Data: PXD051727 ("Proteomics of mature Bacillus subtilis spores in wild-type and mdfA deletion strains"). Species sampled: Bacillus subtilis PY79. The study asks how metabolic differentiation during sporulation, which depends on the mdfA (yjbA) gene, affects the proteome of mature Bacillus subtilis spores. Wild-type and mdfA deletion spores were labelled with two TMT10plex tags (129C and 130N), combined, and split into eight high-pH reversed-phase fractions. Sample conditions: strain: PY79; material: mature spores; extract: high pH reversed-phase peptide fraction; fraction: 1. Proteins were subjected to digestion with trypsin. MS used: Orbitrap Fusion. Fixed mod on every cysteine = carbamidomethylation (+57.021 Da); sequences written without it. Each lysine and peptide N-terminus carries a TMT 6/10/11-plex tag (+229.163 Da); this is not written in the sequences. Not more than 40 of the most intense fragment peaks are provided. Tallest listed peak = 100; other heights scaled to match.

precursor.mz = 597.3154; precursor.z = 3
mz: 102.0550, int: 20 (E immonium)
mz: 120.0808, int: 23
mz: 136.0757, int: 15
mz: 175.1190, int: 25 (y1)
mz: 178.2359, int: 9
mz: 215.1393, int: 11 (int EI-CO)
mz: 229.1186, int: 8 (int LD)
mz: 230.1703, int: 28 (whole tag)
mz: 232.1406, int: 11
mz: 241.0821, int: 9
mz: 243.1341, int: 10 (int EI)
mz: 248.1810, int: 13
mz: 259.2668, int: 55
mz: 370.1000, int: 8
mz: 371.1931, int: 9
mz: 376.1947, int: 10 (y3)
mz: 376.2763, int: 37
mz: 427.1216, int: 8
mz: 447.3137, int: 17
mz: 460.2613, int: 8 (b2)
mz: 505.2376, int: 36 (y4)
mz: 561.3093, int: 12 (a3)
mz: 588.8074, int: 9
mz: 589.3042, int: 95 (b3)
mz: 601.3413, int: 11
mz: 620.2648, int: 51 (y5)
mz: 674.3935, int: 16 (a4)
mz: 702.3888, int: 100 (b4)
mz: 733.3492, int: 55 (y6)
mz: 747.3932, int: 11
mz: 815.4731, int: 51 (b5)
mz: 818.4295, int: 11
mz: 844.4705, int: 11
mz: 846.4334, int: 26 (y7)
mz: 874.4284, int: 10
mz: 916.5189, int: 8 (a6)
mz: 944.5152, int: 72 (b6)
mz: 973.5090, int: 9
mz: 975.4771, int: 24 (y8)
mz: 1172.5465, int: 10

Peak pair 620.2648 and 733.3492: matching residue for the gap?
Gap 113.0844: leucine or isoleucine (L/I), residue mass 113.0841.

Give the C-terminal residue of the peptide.
Arginine, R.

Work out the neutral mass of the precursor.
Result 1788.924 Da; calc: (m/z − 1.00728) × 3.

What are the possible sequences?
ETEILEILDENSR (0.99)

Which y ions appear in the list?
y1, y3, y4, y5, y6, y7 and y8.

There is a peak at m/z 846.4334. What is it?
The signal at m/z 846.4334 corresponds to y7, namely the last 7 residues (ILDENSR), charge 1+.

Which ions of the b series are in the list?
b2, b3, b4, b5 and b6.

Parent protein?
Uncharacterized HTH-type transcriptional regulator YugG (yugG, O05236), residues 7 to 19.